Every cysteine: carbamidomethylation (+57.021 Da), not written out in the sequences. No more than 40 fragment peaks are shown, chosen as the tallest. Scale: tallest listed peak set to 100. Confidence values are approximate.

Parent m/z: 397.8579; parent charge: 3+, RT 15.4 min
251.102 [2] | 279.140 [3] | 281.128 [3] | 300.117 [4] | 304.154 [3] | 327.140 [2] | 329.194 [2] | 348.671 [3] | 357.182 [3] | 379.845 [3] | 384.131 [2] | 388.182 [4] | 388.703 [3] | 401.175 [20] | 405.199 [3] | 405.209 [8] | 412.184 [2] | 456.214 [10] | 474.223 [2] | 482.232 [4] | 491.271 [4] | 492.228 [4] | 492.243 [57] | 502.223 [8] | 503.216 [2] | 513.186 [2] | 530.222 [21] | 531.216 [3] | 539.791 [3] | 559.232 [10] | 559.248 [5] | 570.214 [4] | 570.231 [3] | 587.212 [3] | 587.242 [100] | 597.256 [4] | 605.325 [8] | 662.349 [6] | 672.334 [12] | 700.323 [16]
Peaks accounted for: 405.209 is y3, 492.243 is y4, 605.325 is y5, 662.349 is y6, 401.175 is b3, 530.222 is b4, 587.242 is b5, 700.323 is b6, 388.182 is y3-NH3, 474.223 is y4-H2O, 513.186 is b4-NH3, 570.214 is b5-NH3, 502.223 is a4, 559.248 is a5, 672.334 is a6
Candidate peptides:
- REDEGLSTER, 99%
PTMs: none | Monoisotopic mass: 1190.5527 Da | Precursor mass error: -0.7 ppm | Explained intensity: 75% | Source protein: Crotonobetainyl-CoA reductase (NEF87_003131, A0ABY6HW85) | Species: Candidatus Lokiarchaeum | Stretches of unproven order: R1-D3, T8-R10

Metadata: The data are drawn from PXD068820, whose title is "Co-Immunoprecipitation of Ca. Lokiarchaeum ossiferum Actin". Source species: Candidatus Lokiarchaeum ossiferum. Recorded for this sample: material: formaldehyde-crosslinked cell lysate; treatment: anti-Lokiactin antibody pull-down; extract: immunoprecipitation, on-bead digest. For digestion, trypsin was used. Instrument = timsTOF HT.